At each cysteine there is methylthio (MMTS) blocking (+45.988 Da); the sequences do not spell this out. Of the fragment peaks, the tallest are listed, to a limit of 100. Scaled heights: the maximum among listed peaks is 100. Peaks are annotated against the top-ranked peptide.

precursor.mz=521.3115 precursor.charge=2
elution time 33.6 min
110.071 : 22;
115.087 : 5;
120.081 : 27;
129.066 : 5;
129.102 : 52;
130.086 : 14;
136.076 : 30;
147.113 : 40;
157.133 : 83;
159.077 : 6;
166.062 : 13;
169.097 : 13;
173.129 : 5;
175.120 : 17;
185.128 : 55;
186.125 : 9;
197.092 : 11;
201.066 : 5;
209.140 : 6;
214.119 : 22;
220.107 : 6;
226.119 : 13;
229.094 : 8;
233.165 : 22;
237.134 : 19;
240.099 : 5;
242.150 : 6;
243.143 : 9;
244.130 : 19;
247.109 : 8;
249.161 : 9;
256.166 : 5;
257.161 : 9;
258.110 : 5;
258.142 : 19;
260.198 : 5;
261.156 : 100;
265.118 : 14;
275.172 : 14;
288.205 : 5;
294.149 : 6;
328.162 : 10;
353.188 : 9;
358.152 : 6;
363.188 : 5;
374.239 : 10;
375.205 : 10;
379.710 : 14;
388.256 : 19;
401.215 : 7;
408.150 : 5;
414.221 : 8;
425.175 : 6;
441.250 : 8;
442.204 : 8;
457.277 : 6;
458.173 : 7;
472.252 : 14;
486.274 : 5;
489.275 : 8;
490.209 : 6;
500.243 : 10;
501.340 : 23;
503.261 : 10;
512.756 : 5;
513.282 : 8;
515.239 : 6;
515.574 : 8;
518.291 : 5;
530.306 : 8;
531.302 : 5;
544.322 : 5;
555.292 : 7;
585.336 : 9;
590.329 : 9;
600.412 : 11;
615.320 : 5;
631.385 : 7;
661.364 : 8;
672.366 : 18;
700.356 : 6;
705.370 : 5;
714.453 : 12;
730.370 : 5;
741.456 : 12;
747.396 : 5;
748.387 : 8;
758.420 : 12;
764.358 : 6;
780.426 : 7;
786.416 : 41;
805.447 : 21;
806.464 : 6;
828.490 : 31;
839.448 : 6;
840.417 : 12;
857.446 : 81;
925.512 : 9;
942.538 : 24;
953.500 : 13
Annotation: 147.113 -> y1+ +K, 275.172 -> y2+ +Q, 388.256 -> y3+ +I, 501.340 -> y4+ +L, 600.412 -> y5+ +V, 714.453 -> y6+ +N, 828.490 -> y7+ +N, 942.538 -> y8+ +N, 214.119 -> b2+ +VN, 328.162 -> b3+ +N, 442.204 -> b4+ +N, 129.102 -> y1-H2O+, 130.086 -> y1-NH3+, 257.161 -> y2-H2O+, 258.142 -> y2-NH3+, 925.512 -> y8-NH3+, 197.092 -> b2-NH3+, 425.175 -> b4-NH3+, 186.125 -> a2+
Top candidate: VNNNVLIQK
Probability correct: 90%
Mods: none | Monoisotopic mass: 1040.5978 Da | Mass error: +10.2 ppm | Backbone bonds with an ion: 8 of 8 | Protein match: Lysophospholipase D GDPD1 (Gdpd1, Q0VGK4) | Position in protein: 154-162 | Measured neutral mass: 1040.608 Da

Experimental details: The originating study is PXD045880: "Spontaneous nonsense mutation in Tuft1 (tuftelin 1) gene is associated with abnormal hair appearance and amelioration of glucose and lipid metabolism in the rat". The material is from Rattus norvegicus. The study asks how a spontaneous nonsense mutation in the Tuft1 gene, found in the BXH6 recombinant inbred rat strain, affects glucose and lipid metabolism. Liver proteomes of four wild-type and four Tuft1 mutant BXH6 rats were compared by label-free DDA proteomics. Proteolysis: trypsin. For these measurements the instrument was Orbitrap Exploris 480 and fragmentation was done by HCD.